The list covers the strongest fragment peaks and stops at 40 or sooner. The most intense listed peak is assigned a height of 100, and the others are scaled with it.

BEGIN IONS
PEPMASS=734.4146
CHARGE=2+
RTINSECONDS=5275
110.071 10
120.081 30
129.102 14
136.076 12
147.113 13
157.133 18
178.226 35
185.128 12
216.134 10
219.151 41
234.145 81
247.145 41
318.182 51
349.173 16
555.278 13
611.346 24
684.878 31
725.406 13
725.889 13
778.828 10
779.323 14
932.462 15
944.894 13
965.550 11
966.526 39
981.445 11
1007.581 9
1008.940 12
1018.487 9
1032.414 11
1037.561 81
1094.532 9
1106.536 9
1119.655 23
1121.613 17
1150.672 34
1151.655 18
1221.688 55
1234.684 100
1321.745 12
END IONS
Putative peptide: no reliable match
Precursor neutral mass: 1466.815 Da

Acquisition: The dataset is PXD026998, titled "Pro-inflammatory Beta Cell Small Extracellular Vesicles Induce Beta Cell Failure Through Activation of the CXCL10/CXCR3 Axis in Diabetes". Sample origin: Mus musculus. The protease here was trypsin. Run on Orbitrap Fusion Lumos, fragmented with HCD.